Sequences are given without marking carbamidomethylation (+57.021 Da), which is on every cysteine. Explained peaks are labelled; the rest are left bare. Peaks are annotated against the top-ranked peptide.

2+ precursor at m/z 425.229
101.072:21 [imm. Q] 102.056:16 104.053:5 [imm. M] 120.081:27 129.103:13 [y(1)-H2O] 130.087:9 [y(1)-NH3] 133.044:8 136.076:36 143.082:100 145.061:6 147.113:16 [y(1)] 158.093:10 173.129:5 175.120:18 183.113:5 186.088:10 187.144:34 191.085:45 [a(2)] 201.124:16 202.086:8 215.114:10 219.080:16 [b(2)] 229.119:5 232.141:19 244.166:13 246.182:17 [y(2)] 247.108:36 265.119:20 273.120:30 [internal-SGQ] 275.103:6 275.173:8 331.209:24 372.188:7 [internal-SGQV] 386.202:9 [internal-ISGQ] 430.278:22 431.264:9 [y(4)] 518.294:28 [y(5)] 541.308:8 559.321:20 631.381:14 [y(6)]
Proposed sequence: SMISGQVK (0.98)
Modifications: none
Chemical formula: C35H64N10O12S
Calculated mass: 848.4426 Da
Intensity explained: 33%
Cleavages seen: 5 of 7
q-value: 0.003
Protein: Cellular repressor of E1A-stimulated genes CREG (CREG, O76804)
Residues the ladder does not order: S1-M2, G5-Q6

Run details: This sample is of Drosophila melanogaster origin. Experimental condition: extract: affinity pull-down. The digesting enzyme was trypsin. Acquisition: HCD on Q Exactive.